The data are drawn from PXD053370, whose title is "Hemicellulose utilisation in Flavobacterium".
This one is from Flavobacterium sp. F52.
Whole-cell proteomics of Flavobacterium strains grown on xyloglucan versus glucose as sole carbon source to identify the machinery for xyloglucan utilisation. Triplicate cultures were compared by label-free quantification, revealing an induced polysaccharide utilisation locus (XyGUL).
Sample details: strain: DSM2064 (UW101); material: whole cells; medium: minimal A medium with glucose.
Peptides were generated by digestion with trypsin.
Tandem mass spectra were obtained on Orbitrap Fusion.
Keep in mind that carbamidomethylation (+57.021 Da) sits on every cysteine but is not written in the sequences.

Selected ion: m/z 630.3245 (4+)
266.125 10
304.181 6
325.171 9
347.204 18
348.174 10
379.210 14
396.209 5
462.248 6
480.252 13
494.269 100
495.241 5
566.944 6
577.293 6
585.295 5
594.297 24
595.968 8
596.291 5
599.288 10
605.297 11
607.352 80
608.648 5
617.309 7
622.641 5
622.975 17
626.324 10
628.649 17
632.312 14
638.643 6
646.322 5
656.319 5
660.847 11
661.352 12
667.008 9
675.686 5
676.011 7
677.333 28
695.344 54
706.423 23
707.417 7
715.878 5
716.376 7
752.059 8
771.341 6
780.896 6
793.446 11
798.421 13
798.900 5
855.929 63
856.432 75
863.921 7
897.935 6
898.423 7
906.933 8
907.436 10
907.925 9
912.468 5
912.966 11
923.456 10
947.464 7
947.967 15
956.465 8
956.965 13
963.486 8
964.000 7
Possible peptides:
- HQITNTIDFQHKDFSVLFATR - high, 99%
Matched intensity: 75% | Cleavages seen: 13 of 20 | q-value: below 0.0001
Fragment ions:
266.125	b2
304.181	y5^2+
347.204	y3
348.174	b6^2+
379.210	b3
396.209	b7-17^2+
462.248	b4-18
480.252	b4
494.269	y4
594.297	b5
607.352	y5
608.648	y15^3+
660.847	y11^2+
661.352	y11^2+ isotope
675.686	b17^3+
677.333	b6-18
695.344	b6
706.423	y6
715.878	y12-18^2+
716.376	y12-17^2+
793.446	y7
798.421	y13^2+
855.929	y14^2+
856.432	y14^2+ isotope
897.935	b15-18^2+
898.423	b15-17^2+
906.933	b15^2+
907.436	b15^2+ isotope
912.468	y15^2+
912.966	y15^2+ isotope
923.456	b8
947.464	b16-18^2+
947.967	b16-17^2+
956.465	b16^2+
956.965	b16^2+ isotope